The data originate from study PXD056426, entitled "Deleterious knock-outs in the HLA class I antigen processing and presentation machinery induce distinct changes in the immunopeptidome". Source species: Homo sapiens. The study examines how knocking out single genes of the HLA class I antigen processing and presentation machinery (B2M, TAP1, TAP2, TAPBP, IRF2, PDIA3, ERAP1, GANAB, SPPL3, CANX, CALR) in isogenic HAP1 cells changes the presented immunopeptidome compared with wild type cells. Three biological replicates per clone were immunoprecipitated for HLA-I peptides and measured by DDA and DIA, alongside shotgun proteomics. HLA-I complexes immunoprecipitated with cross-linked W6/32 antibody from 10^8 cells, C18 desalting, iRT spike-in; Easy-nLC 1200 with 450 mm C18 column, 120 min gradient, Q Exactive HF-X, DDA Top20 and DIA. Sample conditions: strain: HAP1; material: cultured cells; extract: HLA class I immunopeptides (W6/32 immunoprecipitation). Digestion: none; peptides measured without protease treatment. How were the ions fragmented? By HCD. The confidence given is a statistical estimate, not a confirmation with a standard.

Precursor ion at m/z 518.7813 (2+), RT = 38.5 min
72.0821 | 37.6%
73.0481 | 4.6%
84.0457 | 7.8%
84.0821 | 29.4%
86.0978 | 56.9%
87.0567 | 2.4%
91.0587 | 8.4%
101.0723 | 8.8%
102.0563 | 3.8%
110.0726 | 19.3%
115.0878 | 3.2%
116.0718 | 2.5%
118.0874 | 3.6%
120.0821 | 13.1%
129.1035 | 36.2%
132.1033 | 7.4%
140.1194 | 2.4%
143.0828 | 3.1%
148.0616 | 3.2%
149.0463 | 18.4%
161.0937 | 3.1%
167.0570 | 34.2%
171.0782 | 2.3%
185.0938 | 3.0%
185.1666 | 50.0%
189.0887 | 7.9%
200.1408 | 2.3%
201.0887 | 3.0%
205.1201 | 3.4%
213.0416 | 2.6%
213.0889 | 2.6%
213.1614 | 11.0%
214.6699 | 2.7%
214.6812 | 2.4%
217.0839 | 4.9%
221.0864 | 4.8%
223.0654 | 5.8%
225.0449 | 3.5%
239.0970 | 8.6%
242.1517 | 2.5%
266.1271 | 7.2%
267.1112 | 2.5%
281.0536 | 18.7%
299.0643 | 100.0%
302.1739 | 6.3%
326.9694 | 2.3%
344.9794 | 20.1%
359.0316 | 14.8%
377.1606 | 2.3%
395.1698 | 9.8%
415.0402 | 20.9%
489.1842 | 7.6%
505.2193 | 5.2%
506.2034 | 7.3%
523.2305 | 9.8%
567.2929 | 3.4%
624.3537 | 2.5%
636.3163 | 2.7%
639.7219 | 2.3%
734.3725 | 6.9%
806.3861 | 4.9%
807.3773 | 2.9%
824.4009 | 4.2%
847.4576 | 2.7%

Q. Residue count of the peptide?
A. 9 residues in total.

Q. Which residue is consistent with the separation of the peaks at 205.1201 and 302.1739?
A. The match is proline (P): gap 97.0538, residue mass 97.0528.

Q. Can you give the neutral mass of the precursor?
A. From (m/z − 1.00728) × 2 we get 1035.548 Da.

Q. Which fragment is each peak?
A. 118.09 y1, 205.12 y2, 302.17 y3, 567.29 y5, 824.40 y7, 213.16 b2, 806.39 y7-H2O, 807.38 y7-NH3, 185.17 a2, 377.16 internal QEH-H2O, 395.17 internal QEH, 523.23 internal QEHQ, 72.08 immonium V, 84.05 immonium E-H2O, 86.10 immonium L/I, 101.07 immonium Q, 102.06 immonium E, 110.07 immonium H

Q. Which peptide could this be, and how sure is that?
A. VIQEHQPSV
Certainty: near certain

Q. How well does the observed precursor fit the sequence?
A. The theoretical m/z is 518.7747, which gives an error of +12.7 ppm.

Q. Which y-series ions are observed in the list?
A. y1, y2, y3, y5 and y7.

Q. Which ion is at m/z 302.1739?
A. It is y3 at m/z 302.1739: the last 3 residues (PSV), charge 1+.

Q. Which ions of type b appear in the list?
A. b2.